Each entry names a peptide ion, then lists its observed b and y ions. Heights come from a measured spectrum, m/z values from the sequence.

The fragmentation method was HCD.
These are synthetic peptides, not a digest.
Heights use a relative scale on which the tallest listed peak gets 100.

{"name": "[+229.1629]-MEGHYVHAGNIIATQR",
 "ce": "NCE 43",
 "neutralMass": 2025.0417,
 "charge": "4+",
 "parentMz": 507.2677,
 "productMz": [175.119, 303.178, 342.670, 361.211, 361.846, 385.525, 404.225, 404.532, 424.202, 442.547, 473.736, 475.262, 490.253, 542.266, 547.275, 577.784, 588.346, 606.295, 663.317, 684.334, 701.430, 719.859, 847.397, 872.495, 946.465],
 "h": [33, 9, 45, 8, 15, 3, 24, 5, 41, 5, 20, 100, 16, 28, 27, 11, 32, 10, 15, 47, 2, 1, 35, 2, 33],
 "ion": ["y1", "y2", "b4 2+", "b1", "b7 3+", "b8 3+", "y3", "b9 3+", "b5 2+", "b10 3+", "b6 2+", "y4", "b2", "b7 2+", "b3", "b8 2+", "y5", "b9 2+", "b10 2+", "b4", "y6", "b11 2+", "b5", "y8", "b6"]}

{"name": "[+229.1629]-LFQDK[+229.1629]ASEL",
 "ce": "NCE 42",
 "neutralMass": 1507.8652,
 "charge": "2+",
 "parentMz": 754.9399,
 "productMz": [132.102, 343.254, 490.323, 545.837, 581.355, 618.381, 624.871, 689.393, 733.408, 776.472, 891.498, 1019.557, 1166.625],
 "h": [1, 100, 34, 12, 9, 18, 8, 7, 54, 29, 8, 6, 12],
 "ion": ["y1", "b1", "b2", "b5 2+", "b6 2+", "b3", "b7 2+", "b8 2+", "b4", "y5", "y6", "y7", "y8"]}

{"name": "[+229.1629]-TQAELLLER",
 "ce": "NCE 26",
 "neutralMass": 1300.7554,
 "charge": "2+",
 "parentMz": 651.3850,
 "productMz": [175.119, 331.218, 417.246, 459.276, 530.330, 643.414, 659.356, 772.456, 843.493, 885.524, 971.552, 998.608, 1127.651],
 "h": [100, 24, 3, 11, 15, 63, 66, 50, 14, 53, 31, 29, 73],
 "ion": ["y1", "b1", "y3", "b2", "y4", "y5", "b4", "y6", "y7", "b6", "y8", "b7", "b8"]}

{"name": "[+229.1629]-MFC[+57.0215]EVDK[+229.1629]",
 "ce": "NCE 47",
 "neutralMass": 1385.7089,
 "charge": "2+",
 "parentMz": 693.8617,
 "productMz": [360.210, 361.211, 376.276, 491.303, 508.279, 590.371, 668.310, 719.414, 797.352, 879.444, 896.421, 1011.448, 1026.513],
 "h": [5, 100, 87, 21, 34, 11, 22, 4, 20, 3, 2, 4, 1],
 "ion": ["y4 2+", "b1", "y1", "y2", "b2", "y3", "b3", "y4", "b4", "y5", "b5", "b6", "y6"]}

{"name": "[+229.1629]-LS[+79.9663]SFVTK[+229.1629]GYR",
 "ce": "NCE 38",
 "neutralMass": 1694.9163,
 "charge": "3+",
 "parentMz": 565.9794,
 "productMz": [175.119, 338.182, 343.254, 376.734, 395.204, 427.258, 476.793, 510.253, 550.327, 593.843, 597.285, 679.878, 744.353, 752.462, 761.410, 843.422, 853.509, 952.578],
 "h": [100, 6, 49, 12, 21, 29, 25, 7, 21, 79, 5, 8, 11, 3, 7, 2, 6, 5],
 "ion": ["y1", "y2", "b1", "y4 2+", "y3", "y5 2+", "y6 2+", "b2", "y7 2+", "y8 2+", "b3", "b8 2+", "b4", "y4", "b9 2+", "b5", "y5", "y6"]}

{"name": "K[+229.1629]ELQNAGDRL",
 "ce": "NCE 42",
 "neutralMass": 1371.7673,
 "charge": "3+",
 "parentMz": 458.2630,
 "productMz": [132.102, 288.203, 403.230, 460.251, 487.308, 531.289, 600.392, 645.331, 728.450, 773.390],
 "h": [2, 17, 3, 20, 100, 14, 14, 18, 2, 3],
 "ion": ["y1", "y2", "y3", "y4", "b2", "y5", "b3", "y6", "b4", "y7"]}

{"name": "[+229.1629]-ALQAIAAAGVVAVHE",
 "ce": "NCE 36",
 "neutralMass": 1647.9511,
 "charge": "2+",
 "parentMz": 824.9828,
 "productMz": [285.119, 301.207, 384.188, 414.291, 455.225, 542.350, 554.293, 613.387, 710.383, 726.471, 751.456, 781.420, 797.508, 868.545, 939.582, 996.604, 1095.672, 1194.741, 1265.778, 1364.846],
 "h": [100, 12, 13, 12, 11, 18, 5, 29, 2, 31, 2, 1, 28, 23, 18, 32, 19, 10, 10, 4],
 "ion": ["y2", "b1", "y3", "b2", "y4", "b3", "y5", "b4", "y7", "b5", "b14 2+", "y8", "b6", "b7", "b8", "b9", "b10", "b11", "b12", "b13"]}

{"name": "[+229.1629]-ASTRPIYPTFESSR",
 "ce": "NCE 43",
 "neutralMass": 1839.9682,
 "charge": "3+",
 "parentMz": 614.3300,
 "productMz": [175.119, 262.151, 301.207, 313.151, 323.198, 349.183, 371.724, 388.239, 412.201, 428.266, 478.226, 489.287, 509.798, 558.324, 598.801, 608.848, 625.294, 645.388, 676.852, 682.382, 726.342, 746.904, 770.891, 790.420, 823.394, 833.936, 855.525, 986.458, 1018.588, 1099.542, 1196.595, 1216.689],
 "h": [100, 15, 38, 1, 32, 67, 7, 43, 8, 20, 13, 31, 32, 9, 1, 31, 22, 3, 2, 11, 23, 11, 2, 3, 72, 6, 2, 21, 2, 3, 31, 2],
 "ion": ["y1", "y2", "b1", "y5 2+", "b4 2+", "y3", "b5 2+", "b2", "y7 2+", "b6 2+", "y4", "b3", "b7 2+", "b8 2+", "y10 2+", "b9 2+", "y5", "b4", "y11 2+", "b10 2+", "y6", "b11 2+", "y13 2+", "b12 2+", "y7", "b13 2+", "b6", "y8", "b7", "y9", "y10", "b9"]}

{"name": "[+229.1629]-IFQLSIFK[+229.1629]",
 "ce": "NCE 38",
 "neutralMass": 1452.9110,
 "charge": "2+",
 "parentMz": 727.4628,
 "productMz": [343.254, 376.276, 490.323, 523.344, 618.381, 636.428, 723.460, 731.465, 818.497, 836.544, 931.581, 964.603, 1078.650, 1111.671],
 "h": [100, 73, 45, 82, 75, 26, 68, 38, 45, 41, 21, 16, 10, 43],
 "ion": ["b1", "y1", "b2", "y2", "b3", "y3", "y4", "b4", "b5", "y5", "b6", "y6", "b7", "y7"]}

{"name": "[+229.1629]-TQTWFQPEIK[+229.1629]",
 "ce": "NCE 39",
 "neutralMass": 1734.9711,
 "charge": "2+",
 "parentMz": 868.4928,
 "productMz": [331.218, 376.276, 459.276, 489.360, 560.324, 618.402, 703.388, 715.455, 746.403, 843.514, 893.472, 990.582, 1021.530, 1176.661, 1247.626, 1277.709, 1360.710, 1405.768],
 "h": [26, 51, 32, 32, 43, 7, 1, 100, 36, 10, 32, 15, 37, 7, 8, 6, 3, 3],
 "ion": ["b1", "y1", "b2", "y2", "b3", "y3", "y9 2+", "y4", "b4", "y5", "b5", "y6", "b6", "y7", "b8", "y8", "b9", "y9"]}

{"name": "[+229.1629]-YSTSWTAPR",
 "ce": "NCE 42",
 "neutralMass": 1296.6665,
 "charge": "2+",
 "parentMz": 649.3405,
 "productMz": [175.119, 272.172, 343.209, 393.234, 444.257, 480.266, 581.313, 630.336, 668.345, 717.368, 818.416, 854.425, 905.448, 955.472, 1123.562],
 "h": [100, 40, 19, 37, 9, 21, 23, 14, 49, 10, 6, 22, 18, 13, 9],
 "ion": ["y1", "y2", "y3", "b1", "y4", "b2", "b3", "y5", "b4", "y6", "y7", "b5", "y8", "b6", "b8"]}

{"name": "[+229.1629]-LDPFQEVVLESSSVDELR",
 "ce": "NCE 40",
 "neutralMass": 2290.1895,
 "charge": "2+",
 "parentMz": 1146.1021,
 "productMz": [175.119, 288.203, 343.254, 417.246, 458.281, 532.273, 555.334, 631.341, 702.402, 718.373, 805.405, 830.461, 892.437, 959.504, 1021.480, 1058.572, 1134.564, 1157.640, 1233.632, 1270.724, 1332.701, 1399.767, 1461.743, 1589.802, 1736.870, 1833.923, 1948.950],
 "h": [19, 24, 22, 32, 100, 4, 4, 2, 8, 3, 4, 9, 17, 22, 6, 13, 10, 9, 9, 3, 9, 2, 6, 3, 2, 31, 2],
 "ion": ["y1", "y2", "b1", "y3", "b2", "y4", "b3", "y5", "b4", "y6", "y7", "b5", "y8", "b6", "y9", "b7", "y10", "b8", "y11", "b9", "y12", "b10", "y13", "y14", "y15", "y16", "y17"]}

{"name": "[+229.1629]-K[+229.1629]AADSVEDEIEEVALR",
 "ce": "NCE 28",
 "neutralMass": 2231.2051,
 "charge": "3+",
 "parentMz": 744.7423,
 "productMz": [175.119, 422.768, 466.284, 515.818, 580.340, 637.853, 702.375, 716.394, 758.917],
 "h": [14, 100, 14, 29, 29, 43, 29, 14, 14],
 "ion": ["y1", "b4 2+", "b5 2+", "b6 2+", "b7 2+", "b8 2+", "b9 2+", "y6", "b10 2+"]}